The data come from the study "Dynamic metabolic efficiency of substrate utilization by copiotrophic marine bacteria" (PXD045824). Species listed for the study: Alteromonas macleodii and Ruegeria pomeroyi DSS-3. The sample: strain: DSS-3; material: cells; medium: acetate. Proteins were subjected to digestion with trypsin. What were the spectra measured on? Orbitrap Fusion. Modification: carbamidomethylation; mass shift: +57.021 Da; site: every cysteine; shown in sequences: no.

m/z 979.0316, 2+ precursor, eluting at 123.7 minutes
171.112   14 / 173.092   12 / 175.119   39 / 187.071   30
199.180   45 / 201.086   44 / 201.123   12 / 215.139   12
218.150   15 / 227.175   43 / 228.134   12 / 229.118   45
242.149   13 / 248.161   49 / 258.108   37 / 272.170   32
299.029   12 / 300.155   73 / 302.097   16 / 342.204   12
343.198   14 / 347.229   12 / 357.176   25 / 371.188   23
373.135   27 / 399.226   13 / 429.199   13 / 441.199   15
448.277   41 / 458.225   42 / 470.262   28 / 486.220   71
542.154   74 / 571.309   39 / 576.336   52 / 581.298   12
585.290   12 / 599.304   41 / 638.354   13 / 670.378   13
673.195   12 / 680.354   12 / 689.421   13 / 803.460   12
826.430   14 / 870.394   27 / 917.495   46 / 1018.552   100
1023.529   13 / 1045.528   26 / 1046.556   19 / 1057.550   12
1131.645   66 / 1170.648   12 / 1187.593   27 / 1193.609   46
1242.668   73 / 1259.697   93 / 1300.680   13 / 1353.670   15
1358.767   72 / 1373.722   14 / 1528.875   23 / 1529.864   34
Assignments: 248.161 -> y2+ +TK, 347.229 -> y3+ +V, 448.277 -> y4+ +T, 576.336 -> y6+ +GA, 689.421 -> y7+ +L, 803.460 -> y8+ +N, 1018.552 -> y10+ +TN, 1131.645 -> y11+ +L, 1259.697 -> y12+ +Q, 1358.767 -> y13+ +V, 1528.875 -> y15+ +GL, 229.118 -> b2+ +LD, 300.155 -> b3+ +A, 429.199 -> b4+ +E, 486.220 -> b5+ +G, 599.304 -> b6+ +L, 826.430 -> b8+ +VQ, 1242.668 -> y12-NH3+, 581.298 -> b6-H2O+, 1023.529 -> b10-NH3+, 201.123 -> a2+, 458.225 -> a5+, 571.309 -> a6+, 171.112 -> internal GL, 173.092 -> internal AT, 187.071 -> internal DA, 201.086 -> internal AE, 215.139 -> internal LT, 228.134 -> internal VQ, 242.149 -> internal QL, 258.108 -> internal AEG, 343.198 -> internal QLT, 373.135 -> internal DAEG, 399.226 -> internal EGLV
Proposed peptide: LDAEGLVQLTNNLGATVTK 99%
Mods: none
Explained intensity: 62%
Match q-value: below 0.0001